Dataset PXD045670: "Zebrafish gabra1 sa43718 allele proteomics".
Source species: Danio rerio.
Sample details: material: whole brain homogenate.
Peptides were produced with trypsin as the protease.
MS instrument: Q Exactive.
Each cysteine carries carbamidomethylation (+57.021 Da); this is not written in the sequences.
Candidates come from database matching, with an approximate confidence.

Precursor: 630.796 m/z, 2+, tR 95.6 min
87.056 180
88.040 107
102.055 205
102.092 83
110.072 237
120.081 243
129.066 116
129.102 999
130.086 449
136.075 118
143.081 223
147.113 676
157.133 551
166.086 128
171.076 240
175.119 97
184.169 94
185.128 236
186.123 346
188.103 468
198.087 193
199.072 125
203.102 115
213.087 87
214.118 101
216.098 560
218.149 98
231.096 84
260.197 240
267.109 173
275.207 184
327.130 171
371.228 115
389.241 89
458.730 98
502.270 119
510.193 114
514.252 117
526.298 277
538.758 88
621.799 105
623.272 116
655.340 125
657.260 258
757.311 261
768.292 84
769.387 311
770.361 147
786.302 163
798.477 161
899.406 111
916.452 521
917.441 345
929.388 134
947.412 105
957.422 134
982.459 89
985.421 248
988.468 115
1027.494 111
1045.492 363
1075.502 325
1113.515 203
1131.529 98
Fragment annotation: 129.102 (y1-H2O), 147.113 (y1), 216.098 (b2), 916.452 (y7), 188.103 (a2), 130.086 (y1-NH3), 1045.492 (y8), 769.387 (y6), 526.298 (y4), 120.081 (Imm-F), 260.197 (y2), 110.072 (Imm-H), 102.055 (Imm-E), 198.087 (b2-H2O), 87.056 (a1), 267.109 (int(EH)), 327.130 (b3-H2O), 655.340 (y5), 199.072 (b2-NH3), 203.102 (int(TE-CO)), 371.228 (y3-H2O), 510.193 (int(NEHE)), 458.730 (y7^2), 389.241 (y3), 213.087 (int(TE-H2O)), 231.096 (int(TE))
Rank 1: NTEFNEHELK
Est. probability: 99%
Modified residues: none; Molecular formula: C54H81N15O20; Calculated mass: 1259.5782 Da; Explained intensity: 53%; Order not fixed by the main ion series: N1-T2